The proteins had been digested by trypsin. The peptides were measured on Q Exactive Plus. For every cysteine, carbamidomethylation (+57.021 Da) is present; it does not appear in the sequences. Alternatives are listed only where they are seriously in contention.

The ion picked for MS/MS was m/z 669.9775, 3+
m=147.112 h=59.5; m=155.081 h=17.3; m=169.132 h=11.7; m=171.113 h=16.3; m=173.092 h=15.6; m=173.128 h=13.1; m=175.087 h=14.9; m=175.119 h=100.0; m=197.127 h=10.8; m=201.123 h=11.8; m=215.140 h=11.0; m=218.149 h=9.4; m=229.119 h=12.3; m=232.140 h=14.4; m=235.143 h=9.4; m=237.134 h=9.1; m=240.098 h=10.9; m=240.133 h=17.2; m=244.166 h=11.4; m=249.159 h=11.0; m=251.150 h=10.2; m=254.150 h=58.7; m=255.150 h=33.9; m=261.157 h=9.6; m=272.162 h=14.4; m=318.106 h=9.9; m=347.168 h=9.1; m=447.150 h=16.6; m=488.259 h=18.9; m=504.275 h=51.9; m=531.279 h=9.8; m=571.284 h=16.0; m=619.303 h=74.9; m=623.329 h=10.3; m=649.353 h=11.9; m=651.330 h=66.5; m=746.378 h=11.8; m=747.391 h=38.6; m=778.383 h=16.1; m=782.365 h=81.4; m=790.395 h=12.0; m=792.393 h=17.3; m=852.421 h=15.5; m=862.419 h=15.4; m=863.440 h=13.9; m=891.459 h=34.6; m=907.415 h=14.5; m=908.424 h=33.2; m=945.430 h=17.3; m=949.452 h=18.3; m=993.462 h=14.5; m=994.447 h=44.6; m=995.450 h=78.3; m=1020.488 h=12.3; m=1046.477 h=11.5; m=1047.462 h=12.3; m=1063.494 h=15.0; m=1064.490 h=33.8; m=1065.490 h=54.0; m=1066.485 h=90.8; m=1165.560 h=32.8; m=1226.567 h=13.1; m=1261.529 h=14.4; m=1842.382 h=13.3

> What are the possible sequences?
RPYAYMYNSDKDTVER [0.99]

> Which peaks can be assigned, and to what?
y1 175.119; b6 782.365; y5 619.303; b5 651.330; y4 504.275; y6 747.391; b4 488.259; y8 949.452; b7 945.430; y7 862.419; y9 1063.494; b10 1261.529; y10 1226.567; y9-NH3 1046.477; a5 623.329; b2-NH3 237.134

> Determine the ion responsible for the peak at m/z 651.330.
The peak at m/z 651.330 is the ion b5, which here means the first 5 residues (RPYAY), charge 1+.

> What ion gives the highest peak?
Ion y1 is the peak at m/z 175.119: the last residue (R), charge 1+.

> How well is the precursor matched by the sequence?
theoretical_mz=669.9792; error=-2.5 ppm.

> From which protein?
Kinesin-like protein KIF1A (Kif1a, P33173), residues 1606 to 1621.